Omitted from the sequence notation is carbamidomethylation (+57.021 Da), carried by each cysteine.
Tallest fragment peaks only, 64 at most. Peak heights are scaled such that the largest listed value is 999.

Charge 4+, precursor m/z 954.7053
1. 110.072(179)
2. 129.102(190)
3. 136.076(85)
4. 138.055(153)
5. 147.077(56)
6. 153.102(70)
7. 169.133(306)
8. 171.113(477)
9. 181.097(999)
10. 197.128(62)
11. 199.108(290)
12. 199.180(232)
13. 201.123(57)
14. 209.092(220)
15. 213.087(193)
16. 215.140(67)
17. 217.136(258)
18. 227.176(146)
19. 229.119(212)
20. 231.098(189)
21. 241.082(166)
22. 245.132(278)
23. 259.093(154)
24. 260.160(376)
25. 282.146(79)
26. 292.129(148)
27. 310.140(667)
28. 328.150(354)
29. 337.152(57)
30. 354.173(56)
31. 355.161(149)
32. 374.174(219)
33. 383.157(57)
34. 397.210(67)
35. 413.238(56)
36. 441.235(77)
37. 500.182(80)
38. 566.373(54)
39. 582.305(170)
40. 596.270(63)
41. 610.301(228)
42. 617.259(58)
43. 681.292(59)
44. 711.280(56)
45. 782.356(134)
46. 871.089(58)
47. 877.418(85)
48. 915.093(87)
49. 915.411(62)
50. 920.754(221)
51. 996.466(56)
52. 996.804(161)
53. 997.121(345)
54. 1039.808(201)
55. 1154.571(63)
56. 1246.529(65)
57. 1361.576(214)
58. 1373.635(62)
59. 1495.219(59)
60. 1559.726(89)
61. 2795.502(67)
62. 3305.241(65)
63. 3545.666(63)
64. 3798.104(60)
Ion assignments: y(2) (147.077); y(3) (260.160); b(2) (245.132); b(3) (374.174); b(5) (610.301); b(7) (782.356); b(11) (1246.529); b(12) (1361.576); b(12) 2+ (681.292); b(27) 3+ (996.466); a(2) (217.136); a(5) (582.305); int(EPT-H2O) (310.140); int(EPT) (328.150); int(EIIG) (413.238); int(PTEI) (441.235); imm H (110.072); imm Y (136.076); b(27) 3+ isotope (996.804)
Likeliest peptide: LMEVHGDYTAEDVGVKVDRPADETMVEEPTEIIGA [good, 90%]
Mods: none; Molecular formula: C163H259N41O60S2; Calculated mass: 3814.7917 Da; Error: +0.1 ppm; Bond coverage: 9 of 34; Residues whose order the peaks leave open: L1-M2, V4-H5, G6-D7, Y8-E11, V13-E27, E28-I32, G34-A35

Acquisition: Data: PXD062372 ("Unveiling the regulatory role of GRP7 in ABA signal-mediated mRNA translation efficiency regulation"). The sample material stems from Arabidopsis thaliana. Sample conditions: material: seedlings, 3 days old; strain: Col-0; genotype: pACTIN2::FLAG-eL18y transgenic; extract: anti-FLAG immunoprecipitate; method: in-gel digest, nanoLC-MS/MS Q Exactive. The digest was prepared with trypsin. Fragmentation = HCD.